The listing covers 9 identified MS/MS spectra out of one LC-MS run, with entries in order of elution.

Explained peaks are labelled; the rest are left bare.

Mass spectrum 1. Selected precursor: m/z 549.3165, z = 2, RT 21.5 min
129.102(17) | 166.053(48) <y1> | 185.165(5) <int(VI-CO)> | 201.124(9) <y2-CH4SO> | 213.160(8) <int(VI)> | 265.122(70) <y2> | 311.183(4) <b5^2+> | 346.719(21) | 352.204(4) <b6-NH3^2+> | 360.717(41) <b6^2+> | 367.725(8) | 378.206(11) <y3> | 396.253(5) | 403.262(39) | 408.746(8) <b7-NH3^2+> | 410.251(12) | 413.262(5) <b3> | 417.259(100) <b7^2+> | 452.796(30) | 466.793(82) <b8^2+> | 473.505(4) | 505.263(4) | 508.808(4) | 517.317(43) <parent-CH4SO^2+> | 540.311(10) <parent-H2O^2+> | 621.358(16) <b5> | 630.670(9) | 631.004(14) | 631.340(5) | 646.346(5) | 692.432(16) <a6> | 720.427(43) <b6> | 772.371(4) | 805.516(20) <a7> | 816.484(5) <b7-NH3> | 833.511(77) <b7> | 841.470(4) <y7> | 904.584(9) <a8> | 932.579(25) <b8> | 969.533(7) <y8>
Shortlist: {"KQRAHVIVM[Oxidation]": "confident"}
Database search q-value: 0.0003
Protein: Transitional endoplasmic reticulum ATPase (VCP, P55072)
Residues the ladder does not order: A4-H5

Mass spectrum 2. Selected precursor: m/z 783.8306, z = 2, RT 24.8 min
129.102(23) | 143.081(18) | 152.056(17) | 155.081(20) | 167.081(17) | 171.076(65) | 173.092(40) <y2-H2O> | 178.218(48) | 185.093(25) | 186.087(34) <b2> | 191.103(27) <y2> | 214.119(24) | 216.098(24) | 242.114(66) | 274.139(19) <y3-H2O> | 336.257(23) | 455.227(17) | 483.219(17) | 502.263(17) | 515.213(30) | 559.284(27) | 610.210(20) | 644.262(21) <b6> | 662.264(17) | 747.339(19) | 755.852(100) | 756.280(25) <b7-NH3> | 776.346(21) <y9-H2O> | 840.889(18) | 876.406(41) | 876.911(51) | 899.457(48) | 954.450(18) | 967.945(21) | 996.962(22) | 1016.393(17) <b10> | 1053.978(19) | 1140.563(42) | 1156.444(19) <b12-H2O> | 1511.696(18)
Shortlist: {"ANNTNEEAGDGTTTAT": "fairly confident"}
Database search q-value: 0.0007
Protein: 60 kDa heat shock protein, mitochondrial (HSPD1, P10809)
Residues the ladder does not order: A1-N2, N3-E6, E7-D10, G11-T14, A15-T16

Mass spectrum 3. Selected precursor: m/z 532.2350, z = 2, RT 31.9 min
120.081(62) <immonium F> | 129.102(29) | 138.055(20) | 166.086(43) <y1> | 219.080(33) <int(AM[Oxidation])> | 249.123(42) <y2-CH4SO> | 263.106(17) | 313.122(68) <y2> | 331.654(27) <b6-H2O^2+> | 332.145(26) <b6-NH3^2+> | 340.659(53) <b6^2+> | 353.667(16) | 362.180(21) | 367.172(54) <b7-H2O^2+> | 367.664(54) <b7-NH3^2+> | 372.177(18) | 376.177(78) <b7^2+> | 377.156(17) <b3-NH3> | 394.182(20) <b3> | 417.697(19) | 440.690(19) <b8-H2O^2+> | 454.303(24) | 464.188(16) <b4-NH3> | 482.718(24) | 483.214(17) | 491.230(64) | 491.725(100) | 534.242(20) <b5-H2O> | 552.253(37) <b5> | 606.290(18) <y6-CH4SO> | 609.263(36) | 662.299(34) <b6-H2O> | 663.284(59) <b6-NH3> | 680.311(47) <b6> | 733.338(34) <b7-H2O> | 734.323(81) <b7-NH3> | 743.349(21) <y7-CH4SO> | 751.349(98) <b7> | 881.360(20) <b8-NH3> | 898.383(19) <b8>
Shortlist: {"QQHSAQAM[Oxidation]F": "confident"}
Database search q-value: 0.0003
Protein: Protein sel-1 homolog 1 (SEL1L, Q9UBV2)
Residues the ladder does not order: Q1-H3, S4-A5

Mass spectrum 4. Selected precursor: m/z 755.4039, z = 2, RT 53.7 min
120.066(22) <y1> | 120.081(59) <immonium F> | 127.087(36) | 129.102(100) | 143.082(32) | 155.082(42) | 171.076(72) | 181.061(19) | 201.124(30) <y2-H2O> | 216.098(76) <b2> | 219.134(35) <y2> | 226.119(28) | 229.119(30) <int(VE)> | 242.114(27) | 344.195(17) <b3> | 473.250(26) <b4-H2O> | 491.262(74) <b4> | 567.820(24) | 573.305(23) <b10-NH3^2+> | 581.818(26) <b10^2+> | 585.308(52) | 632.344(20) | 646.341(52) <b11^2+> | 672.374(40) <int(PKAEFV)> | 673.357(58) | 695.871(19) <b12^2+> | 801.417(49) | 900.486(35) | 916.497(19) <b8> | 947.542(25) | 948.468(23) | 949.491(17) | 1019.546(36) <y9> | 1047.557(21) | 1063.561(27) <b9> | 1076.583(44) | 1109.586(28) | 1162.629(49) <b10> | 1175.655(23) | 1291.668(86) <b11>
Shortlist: {"SQKFPKAEFVEVT": "confident"}
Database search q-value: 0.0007
Protein: Albumin (ALB, P02769)
Residues the ladder does not order: S1-Q2, P5-E8

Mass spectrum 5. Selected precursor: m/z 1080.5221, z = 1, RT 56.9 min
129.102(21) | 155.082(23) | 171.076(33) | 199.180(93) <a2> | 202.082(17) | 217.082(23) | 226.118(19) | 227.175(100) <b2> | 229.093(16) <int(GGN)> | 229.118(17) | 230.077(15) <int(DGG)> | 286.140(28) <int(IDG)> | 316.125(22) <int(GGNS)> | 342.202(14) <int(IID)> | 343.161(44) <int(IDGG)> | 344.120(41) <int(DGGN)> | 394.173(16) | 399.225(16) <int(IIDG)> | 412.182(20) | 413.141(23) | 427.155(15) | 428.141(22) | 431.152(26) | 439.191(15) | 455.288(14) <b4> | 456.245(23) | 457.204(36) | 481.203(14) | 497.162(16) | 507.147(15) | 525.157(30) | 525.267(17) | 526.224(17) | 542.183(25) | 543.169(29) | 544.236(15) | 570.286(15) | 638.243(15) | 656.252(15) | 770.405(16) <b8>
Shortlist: {"IIIDGGNSEY": "fairly confident"}
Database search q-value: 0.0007
Protein: 6-phosphogluconate dehydrogenase, decarboxylating (PGD, P52209)
Residues the ladder does not order: I3-D4, G5-S8, E9-Y10

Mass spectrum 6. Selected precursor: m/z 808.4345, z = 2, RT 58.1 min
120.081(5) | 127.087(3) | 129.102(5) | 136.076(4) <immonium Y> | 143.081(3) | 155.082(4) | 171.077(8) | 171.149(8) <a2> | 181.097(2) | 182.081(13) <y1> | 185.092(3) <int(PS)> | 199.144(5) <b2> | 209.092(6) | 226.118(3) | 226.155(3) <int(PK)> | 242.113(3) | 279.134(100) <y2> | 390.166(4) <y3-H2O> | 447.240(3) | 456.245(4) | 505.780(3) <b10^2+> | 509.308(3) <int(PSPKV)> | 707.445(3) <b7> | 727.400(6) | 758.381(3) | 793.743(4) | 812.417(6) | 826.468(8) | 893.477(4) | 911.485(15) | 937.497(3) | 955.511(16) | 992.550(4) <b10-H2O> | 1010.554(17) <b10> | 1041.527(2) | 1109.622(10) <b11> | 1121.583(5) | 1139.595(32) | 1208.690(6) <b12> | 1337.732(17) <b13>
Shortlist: {"VVPSPKVSDTVVEPY": "confident"}
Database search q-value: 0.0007
Residues the ladder does not order: P3-V7, S8-T10

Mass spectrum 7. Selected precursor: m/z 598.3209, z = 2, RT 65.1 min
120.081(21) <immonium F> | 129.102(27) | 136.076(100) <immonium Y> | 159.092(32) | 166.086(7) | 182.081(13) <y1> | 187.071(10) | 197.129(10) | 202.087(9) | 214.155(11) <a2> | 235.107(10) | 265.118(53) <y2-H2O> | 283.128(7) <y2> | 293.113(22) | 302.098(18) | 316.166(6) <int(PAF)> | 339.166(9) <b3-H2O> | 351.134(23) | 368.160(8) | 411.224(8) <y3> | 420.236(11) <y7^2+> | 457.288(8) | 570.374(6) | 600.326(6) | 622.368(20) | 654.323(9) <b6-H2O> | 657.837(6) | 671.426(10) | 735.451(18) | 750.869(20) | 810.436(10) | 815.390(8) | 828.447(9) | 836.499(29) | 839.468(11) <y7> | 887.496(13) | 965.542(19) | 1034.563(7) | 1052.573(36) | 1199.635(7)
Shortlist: {"QLDPAFIKTY": "fairly confident"}
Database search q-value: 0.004
Protein: 3-mercaptopyruvate sulfurtransferase (MPST, P25325)
Residues the ladder does not order: Q1-D3, P4-I7
Probable second peptide in the scan: YEGEDFSETLTRAKF/3 at m/z 598.28, with 166.09 is y1; 293.11 is b2; 622.37 is y5; 735.45 is y6; 836.50 is y7; 965.54 is y8; 1052.57 is y9; 1199.64 is y10

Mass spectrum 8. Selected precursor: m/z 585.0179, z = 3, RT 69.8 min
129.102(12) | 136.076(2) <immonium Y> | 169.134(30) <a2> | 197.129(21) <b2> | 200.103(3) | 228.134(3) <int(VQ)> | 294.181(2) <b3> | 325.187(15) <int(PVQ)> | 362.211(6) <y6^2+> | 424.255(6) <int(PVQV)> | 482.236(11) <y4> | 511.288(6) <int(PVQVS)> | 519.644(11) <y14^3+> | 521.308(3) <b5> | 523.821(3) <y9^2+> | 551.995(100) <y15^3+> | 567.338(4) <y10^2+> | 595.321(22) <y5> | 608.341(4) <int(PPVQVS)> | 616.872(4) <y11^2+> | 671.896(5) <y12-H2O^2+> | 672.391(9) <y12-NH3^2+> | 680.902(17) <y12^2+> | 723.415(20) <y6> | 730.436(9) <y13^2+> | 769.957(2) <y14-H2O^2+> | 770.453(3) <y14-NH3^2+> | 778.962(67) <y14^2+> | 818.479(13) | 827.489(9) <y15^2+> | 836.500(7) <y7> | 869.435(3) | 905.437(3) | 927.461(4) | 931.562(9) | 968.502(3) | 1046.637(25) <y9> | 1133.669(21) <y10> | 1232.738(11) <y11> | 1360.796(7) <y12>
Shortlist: {"VPPVQVSPLIKLGRYS": "confident"}
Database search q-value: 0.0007
Protein: ATP synthase F(0) complex subunit e, mitochondrial (ATP5ME, P56385)
Residues the ladder does not order: P8-L9, G13-S16

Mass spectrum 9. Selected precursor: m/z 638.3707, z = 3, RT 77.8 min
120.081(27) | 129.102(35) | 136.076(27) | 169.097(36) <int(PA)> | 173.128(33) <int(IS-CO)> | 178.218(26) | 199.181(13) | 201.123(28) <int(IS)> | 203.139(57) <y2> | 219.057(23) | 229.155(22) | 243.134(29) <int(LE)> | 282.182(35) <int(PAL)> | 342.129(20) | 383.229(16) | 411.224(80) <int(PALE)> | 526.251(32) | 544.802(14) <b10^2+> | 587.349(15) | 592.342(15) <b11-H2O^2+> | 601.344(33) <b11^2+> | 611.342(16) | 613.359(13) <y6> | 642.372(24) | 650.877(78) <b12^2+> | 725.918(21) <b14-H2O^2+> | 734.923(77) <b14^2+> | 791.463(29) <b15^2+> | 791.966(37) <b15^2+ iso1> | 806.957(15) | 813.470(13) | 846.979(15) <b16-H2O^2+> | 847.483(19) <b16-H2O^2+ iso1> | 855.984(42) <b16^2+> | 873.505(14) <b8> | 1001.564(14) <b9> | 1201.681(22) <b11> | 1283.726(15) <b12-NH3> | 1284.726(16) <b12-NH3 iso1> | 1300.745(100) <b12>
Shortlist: {"SEKKISSIQSIVPALEIA": "fairly confident"}
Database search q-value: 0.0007
Protein: 60 kDa heat shock protein, mitochondrial (HSPD1, P10809)
Residues the ladder does not order: S1-I8, P13-A14, I17-A18

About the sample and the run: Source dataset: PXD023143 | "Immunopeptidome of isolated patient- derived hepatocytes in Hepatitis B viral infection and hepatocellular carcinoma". The biological source of the sample is Homo sapiens. Peptides analyzed as is, no protease digest. Instrument: Orbitrap Fusion Lumos, HCD.